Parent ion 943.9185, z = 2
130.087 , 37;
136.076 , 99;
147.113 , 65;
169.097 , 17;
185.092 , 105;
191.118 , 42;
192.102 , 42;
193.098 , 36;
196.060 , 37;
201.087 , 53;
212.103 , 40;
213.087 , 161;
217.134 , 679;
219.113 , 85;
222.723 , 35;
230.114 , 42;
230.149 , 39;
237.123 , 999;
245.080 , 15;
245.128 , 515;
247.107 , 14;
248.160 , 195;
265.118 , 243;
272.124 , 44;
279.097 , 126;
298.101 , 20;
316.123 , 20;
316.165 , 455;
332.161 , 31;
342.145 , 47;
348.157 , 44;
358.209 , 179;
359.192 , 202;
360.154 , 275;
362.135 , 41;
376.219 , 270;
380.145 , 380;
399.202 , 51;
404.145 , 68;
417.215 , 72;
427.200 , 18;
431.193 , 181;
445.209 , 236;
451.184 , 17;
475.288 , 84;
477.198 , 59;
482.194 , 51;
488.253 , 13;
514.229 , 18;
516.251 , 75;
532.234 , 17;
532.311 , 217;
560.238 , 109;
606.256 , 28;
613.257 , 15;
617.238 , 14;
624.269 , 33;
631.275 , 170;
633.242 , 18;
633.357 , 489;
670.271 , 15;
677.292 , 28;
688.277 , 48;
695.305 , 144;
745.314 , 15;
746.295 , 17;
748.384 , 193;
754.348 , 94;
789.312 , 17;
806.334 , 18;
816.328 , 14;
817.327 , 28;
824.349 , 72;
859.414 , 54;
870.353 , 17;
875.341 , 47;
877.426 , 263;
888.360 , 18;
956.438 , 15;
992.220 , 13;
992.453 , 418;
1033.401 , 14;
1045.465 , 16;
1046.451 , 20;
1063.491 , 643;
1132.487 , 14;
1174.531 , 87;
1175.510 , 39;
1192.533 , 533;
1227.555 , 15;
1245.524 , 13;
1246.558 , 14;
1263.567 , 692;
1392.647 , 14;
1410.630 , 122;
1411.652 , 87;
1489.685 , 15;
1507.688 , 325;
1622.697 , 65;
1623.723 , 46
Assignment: TYDPFAEADEDTGVQTK - 0.99
Modifications: none
Share of listed intensity explained: 88%
Backbone bonds with an ion: 15 of 16
From protein: SUI1 domain-containing protein (BJF96_g8714, A0A2J8BT41)
Location: 8-24
Order not shown by the fragments: T1-Y2
Fragment assignments:
mz,ion
130.09,y1-NH3
136.08,imm. Y
147.11,y1
185.09,int DP-CO
191.12,int FA-CO
201.09,int AE
212.10,int QT-H2O
213.09,int DP
217.13,int PF-CO
219.11,int FA
230.11,int QT
230.15,y2-H2O
237.12,a2
245.13,int PF
247.11,b2-H2O
248.16,y2
265.12,b2
272.12,int AEA
279.10,int YD
316.17,int PFA
348.16,int FAE
358.21,y3-H2O
359.19,y3-NH3
360.15,int DPF
362.14,b3-H2O
376.22,y3
380.15,b3
431.19,int DPFA
445.21,int PFAE
475.29,y4
477.20,b4
532.31,y5
606.26,b5-H2O
624.27,b5
631.28,int PFAEAD
633.36,y6
677.29,b6-H2O
695.31,b6
748.38,y7
754.35,y14^2
806.33,b7-H2O
824.35,b7
859.41,y8-H2O
877.43,y8
992.45,y9
1063.49,y10
1174.53,y11-H2O
1175.51,y11-NH3
1192.53,y11
1263.57,y12
1410.63,y13
1489.69,y14-H2O
1507.69,y14

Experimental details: The sample was sourced from Verticillium dahliae JR2. Experimental condition: strain: JR2; material: mycelium; medium: potato dextrose medium; time: 5 days growth; extract: GFP-Trap pull-down eluate. Cleaved with trypsin. Data were collected on Q Exactive HF. Peaks come from MaxQuant's processed lists, in which most multiply charged fragments are given as 1+.